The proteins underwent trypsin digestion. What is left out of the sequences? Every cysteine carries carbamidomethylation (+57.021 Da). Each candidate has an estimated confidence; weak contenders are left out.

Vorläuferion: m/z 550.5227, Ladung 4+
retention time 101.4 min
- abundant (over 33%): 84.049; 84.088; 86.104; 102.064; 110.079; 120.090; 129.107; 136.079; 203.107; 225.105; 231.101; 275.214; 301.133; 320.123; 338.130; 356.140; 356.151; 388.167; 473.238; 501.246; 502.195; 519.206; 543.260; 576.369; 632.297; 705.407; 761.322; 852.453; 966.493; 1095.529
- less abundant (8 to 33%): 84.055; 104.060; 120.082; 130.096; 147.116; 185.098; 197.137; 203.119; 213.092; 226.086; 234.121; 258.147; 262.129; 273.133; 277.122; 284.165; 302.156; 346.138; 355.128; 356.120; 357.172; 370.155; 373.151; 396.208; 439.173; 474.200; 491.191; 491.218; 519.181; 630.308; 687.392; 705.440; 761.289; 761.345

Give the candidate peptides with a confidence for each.
MSHYIELTEENFESTIKK (99%)

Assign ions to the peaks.
147.116 -> y1, 275.214 -> y2, 576.369 -> y5, 705.407 -> y6, 852.453 -> y7, 966.493 -> y8, 1095.529 -> y9, 356.140 -> b3, 519.206 -> b4, 632.297 -> b5, 761.322 -> b6, 687.392 -> y6-H2O, 338.130 -> b3-H2O, 501.246 -> internal SHYI, 543.260 -> internal HYIE, 120.082 -> imm F

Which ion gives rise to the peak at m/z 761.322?
m/z 761.322 corresponds to b6, i.e. the first 6 residues (MSHYIE), charge 1+.

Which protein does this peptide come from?
Thioredoxin (trxA, P66928, Helicobacter pylori), residues 1 to 18.

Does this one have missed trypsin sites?
1 missed: after K17.